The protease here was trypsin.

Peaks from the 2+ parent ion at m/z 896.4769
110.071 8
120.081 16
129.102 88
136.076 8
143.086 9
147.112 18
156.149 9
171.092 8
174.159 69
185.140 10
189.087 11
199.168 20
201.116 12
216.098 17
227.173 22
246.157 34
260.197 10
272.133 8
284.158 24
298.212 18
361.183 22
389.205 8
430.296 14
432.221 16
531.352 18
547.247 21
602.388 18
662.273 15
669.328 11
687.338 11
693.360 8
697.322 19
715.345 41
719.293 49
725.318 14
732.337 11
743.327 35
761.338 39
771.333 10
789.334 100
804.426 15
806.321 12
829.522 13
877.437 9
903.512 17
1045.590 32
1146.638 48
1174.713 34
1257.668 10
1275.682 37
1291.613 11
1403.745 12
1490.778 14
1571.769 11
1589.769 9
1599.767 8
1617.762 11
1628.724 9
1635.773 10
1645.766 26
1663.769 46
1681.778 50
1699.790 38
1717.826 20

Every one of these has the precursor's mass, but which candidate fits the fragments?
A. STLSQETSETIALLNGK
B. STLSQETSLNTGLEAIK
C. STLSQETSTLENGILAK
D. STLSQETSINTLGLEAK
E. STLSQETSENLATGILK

E, i.e. STLSQETSENLATGILK. Number of matched b and y ions: 9 for A, 9 for B, 9 for C, 8 for D and 13 for E.

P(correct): 0.90
Peak identities:
129.10: y1-H2O
147.11: y1
189.09: b2
260.20: y2
284.16: b3-H2O
389.21: b4
430.30: y4
531.35: y5
602.39: y6
693.36: y13-H2O²⁺
829.52: y8
1045.59: y10
1146.64: y11
1257.67: y12-H2O
1275.68: y12
1403.75: y13
1490.78: y14